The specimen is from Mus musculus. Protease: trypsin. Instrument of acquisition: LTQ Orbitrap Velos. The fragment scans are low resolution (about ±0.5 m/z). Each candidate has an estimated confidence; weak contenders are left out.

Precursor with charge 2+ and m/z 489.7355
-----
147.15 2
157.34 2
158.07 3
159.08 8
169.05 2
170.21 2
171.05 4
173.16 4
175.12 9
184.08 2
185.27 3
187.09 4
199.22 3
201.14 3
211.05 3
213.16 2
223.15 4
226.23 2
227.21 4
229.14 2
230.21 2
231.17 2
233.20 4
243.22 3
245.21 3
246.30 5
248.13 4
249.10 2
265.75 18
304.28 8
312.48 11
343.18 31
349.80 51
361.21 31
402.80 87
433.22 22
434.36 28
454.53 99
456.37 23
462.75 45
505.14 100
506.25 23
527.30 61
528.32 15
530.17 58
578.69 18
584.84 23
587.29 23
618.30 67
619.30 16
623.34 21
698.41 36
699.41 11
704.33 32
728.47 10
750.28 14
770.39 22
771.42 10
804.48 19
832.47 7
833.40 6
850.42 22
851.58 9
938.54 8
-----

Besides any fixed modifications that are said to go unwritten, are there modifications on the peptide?
None.

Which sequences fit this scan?
1. SSWLSNER: 0.95

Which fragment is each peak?
- y(2), 304.28
- y(4), 505.14
- y(5), 618.30
- y(6)++, 402.80
- b(3), 361.21
- b(3)-H2O, 343.18
- b(4)-H2O, 456.37
- a(2), 147.15
- b(2) or y(1), 175.12
- y(6) or b(7), 804.48
- imm W, 159.08
- y(4) iso1, 506.25
- y(5) iso1, 619.30

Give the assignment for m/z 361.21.
m/z 361.21 corresponds to b(3), i.e. the first 3 residues (SSW), charge 1+.

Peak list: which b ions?
b3.

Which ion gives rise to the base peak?
Identity of m/z 505.14: y(4) - the last 4 residues (SNER), charge 1+.

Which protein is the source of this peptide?
RNA-binding protein 12B-A (Rbm12b1, Q80YR9), residues 488 to 495; it is shared, with other genes numbering 1.